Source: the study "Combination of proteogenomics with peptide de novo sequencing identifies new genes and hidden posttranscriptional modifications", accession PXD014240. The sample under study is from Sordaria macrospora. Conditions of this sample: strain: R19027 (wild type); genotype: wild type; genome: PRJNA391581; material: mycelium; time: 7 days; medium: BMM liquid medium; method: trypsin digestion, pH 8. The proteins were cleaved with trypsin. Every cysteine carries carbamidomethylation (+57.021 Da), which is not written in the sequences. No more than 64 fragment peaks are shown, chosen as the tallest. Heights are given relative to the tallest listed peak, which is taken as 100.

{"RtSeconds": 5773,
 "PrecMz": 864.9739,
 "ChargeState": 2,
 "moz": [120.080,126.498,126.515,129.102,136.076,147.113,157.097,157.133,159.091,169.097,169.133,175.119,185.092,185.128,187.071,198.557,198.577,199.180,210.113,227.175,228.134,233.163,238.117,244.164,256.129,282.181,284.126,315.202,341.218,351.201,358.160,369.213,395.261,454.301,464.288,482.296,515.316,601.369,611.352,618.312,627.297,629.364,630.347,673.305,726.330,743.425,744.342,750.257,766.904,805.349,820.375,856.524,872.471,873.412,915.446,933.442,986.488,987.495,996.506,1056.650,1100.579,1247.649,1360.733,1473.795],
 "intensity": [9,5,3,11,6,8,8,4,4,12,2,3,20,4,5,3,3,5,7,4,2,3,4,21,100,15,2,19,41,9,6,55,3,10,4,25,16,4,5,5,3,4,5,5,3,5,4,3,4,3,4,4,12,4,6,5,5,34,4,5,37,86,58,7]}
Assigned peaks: b3 256.129, y11 1247.649, y12 1360.733, b4 369.213, a4 341.218, y10 1100.579, y9 987.495, b5 482.296, y2 244.164, b2 185.092, y3 315.202, y5 515.316, int(PAI) 282.181, y8 872.471, int(PA) 169.097, y1-18 129.102, a5 454.301, b4-18 351.201, imm F 120.080, y1 147.113, a2 157.097, int(IDE) 358.160, int(II-28) 199.180, y6 630.347, b6-18 611.352, y7 743.425, int(II) 227.175, int(AI) 185.128, a6 601.369, int(AI-28) 157.133, b6 629.364, b5-18 464.288, b3-18 238.117, a3 228.134
Best hit: SPAIIFIDEIDSIAPK
Reliability: 99%
Modified residues: none
Formula: C80H129N17O25
Monoisotopic mass: 1727.9346 Da
Bond coverage: 13 of 15
Species: Sordaria macrospora
Order taken from the database: S1-P2, S12-I13